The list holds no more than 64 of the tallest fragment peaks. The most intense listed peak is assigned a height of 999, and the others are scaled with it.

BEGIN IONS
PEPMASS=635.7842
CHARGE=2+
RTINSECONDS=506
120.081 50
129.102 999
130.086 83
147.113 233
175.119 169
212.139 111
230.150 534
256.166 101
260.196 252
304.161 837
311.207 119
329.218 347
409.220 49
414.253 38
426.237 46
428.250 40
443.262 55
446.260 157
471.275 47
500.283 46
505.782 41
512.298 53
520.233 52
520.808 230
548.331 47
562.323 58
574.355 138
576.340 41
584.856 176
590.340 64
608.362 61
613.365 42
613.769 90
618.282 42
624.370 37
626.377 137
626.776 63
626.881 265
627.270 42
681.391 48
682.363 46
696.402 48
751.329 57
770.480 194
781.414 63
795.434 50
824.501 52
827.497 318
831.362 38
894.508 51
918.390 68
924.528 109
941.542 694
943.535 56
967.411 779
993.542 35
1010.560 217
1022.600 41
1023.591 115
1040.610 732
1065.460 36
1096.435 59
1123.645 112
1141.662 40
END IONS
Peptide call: TSFSGRDTDER
Match confidence: 90%
Formula: C50H79N17O22; Calculated monoisotopic mass: 1269.5586 Da; Error: -3.7 ppm; Bond coverage: 3 of 10; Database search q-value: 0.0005; Source protein: Uncharacterized protein (Amuc_0122, B2ULS3); Residues: 73-83; Protein's organism: Akkermansia muciniphila; Measured neutral mass: 1269.554 Da
Peak labels: F immonium 120.081; y1 175.119; y2 304.161; y4 520.233; prec-H2O²⁺ 626.776; prec-NH3²⁺ 627.270; b7 751.329; y7-NH3 831.362; y8-NH3 918.390; b9 967.411; y9-NH3 1065.460; b10 1096.435
Apparently also in the isolation window: TKVNGPVKGELK, 2+, precursor 635.38. Ions: y1 147.113; b2 230.150; y2 260.196; b3 329.218; b4 443.262; y4 446.260; b5 500.283; y5 574.355; b7 696.402; y7 770.480; b8 824.501; y8 827.497; y9 941.542; b10 1010.560; y10 1040.610; b11 1123.645

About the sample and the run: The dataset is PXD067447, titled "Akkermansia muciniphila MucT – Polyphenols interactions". Origin (species): Akkermansia muciniphila ATCC BAA-835. The protease here was trypsin. Instrument used: Orbitrap Exploris 480. Fragmentation used: HCD.